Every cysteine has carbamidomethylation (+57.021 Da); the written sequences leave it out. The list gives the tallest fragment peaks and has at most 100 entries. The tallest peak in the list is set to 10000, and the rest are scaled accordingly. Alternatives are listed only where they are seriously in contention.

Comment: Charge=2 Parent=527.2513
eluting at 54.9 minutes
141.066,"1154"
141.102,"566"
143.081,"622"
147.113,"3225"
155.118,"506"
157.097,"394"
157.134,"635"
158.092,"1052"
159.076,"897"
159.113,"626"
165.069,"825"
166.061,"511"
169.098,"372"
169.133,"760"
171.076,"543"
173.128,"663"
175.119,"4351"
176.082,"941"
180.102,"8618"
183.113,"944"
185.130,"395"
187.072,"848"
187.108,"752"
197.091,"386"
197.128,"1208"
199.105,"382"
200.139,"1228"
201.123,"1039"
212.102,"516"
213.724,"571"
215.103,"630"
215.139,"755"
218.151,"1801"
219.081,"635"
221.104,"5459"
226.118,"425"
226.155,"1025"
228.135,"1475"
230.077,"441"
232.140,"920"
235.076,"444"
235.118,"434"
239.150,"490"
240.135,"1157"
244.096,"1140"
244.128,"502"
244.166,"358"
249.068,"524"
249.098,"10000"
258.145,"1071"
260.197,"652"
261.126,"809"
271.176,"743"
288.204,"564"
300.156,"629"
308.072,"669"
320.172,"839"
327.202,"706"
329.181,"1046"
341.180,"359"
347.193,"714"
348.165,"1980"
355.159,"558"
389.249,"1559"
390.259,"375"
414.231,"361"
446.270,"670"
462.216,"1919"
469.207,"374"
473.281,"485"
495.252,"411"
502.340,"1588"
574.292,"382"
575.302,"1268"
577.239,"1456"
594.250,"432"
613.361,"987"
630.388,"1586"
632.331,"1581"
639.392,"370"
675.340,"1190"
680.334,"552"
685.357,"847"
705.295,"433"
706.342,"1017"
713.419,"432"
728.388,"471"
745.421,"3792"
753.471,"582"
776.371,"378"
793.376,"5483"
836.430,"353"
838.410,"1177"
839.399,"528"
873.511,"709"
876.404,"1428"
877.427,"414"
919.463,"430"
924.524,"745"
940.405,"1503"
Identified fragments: y1 147.113, y2 218.151, y3 347.193, y4 462.216, y5 575.302, y6 706.342, y7 793.376, y8 940.405, b2 261.126, b3 348.165, y2-18 200.139, y2-17 201.123, y3-18 329.181, b2-64 197.128, precursor-64^2+ 495.252
Candidate: IM[+15.9949]SMIDEAK, 0.99
PTMs: oxidation on M2; Molecular formula: C43H76N10O16S2; Theoretical neutral mass: 1052.4882 Da; Taxon: Rattus norvegicus

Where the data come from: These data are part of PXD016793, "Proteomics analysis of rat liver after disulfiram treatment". The sample comes from Rattus norvegicus. The sample: strain: Sprague-Dawley; material: liver; treatment: disulfiram; dose: 100 mg/kg body weight; medium: standard diet; time: 12 weeks. The proteins were cleaved with trypsin. Fragment spectra were generated by HCD and measured on Q Exactive.